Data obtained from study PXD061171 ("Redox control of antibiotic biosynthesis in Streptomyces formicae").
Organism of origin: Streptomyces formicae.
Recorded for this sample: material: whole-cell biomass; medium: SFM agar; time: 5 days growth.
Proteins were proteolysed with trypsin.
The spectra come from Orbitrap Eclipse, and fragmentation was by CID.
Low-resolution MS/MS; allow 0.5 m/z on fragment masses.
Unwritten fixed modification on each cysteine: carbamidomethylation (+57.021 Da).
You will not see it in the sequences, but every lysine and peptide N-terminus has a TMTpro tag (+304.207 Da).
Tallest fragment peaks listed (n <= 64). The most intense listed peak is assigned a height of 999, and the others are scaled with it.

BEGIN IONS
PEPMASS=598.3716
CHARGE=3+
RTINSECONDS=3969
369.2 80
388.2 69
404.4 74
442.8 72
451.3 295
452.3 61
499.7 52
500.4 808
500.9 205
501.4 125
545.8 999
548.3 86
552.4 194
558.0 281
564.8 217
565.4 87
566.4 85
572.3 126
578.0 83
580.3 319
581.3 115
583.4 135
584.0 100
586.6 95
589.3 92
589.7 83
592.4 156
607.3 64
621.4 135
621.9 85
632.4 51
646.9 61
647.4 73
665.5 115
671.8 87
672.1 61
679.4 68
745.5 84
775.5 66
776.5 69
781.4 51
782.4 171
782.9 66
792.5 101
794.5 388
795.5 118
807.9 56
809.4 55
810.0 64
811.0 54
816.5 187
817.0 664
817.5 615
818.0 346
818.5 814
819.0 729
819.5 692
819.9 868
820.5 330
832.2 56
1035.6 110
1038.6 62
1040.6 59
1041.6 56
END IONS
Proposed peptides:
#1 KFDELTK (confidence 99%)
Monoisotopic mass: 1792.0916 Da | Matched intensity: 22% | Cleavages seen: 4 of 6 | Species: Streptomyces formicae | Order not fixed by the main ion series: K1-D3
Peak assignments: {"y1": 451.3, "y1 iso1": 452.3, "b3 2+": 500.4, "y2": 552.4, "b4 2+": 564.8, "precursor-H2O 3+": 592.4, "b5 2+": 621.4, "y3-H2O": 647.4, "y3": 665.5, "b6 2+": 671.8, "y4-H2O": 776.5, "y4": 794.5, "y4 iso1": 795.5, "y6-H2O": 1038.6}